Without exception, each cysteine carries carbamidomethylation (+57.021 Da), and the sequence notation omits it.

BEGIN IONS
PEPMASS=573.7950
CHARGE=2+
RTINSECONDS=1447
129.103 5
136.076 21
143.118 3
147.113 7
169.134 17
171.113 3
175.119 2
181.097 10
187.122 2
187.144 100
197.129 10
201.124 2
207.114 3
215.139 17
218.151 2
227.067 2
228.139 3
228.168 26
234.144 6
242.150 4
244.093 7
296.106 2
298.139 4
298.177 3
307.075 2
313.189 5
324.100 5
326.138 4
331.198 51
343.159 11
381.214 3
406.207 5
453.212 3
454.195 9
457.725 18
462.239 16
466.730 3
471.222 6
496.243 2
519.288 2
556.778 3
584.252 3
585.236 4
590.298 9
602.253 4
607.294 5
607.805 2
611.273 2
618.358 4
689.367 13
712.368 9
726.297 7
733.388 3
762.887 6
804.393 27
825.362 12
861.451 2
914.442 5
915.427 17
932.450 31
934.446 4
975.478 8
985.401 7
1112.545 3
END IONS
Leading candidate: TLQDVQMPSK - confident
Mods: none
Theoretical neutral mass: 1145.5751 Da
Precursor error: +0.3 ppm
Bonds covered: 8 of 9
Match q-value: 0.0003
Order not shown by the fragments: T1-L2
Ion assignments: 129.10 -> y(1)-18, 147.11 -> y(1), 187.14 -> a(2), 197.13 -> b(2)-18, 215.14 -> b(2), 234.14 -> y(2), 242.15 -> int. LQ, 244.09 -> int. QD, 313.19 -> y(3)-18, 331.20 -> y(3), 343.16 -> int. QDV, 457.73 -> y(8)-18^2+, 462.24 -> y(4), 466.73 -> y(8)^2+, 471.22 -> int. QDVQ, 590.30 -> y(5), 689.37 -> y(6), 804.39 -> y(7), 914.44 -> y(8)-18, 915.43 -> y(8)-17, 932.45 -> y(8)
Probable second peptide in the scan: YCVDDDYAK [z=2] - 218.15 -> y(2), 324.10 -> b(2), 381.21 -> y(3), 496.24 -> y(4), 726.30 -> y(6), 825.36 -> y(7), 985.40 -> y(8)

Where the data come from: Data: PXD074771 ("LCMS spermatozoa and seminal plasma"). Material from Equus caballus was analysed. Sample details: material: seminal plasma. The proteins underwent trypsin digestion. Fragment spectra were generated by HCD and measured on Q Exactive HF.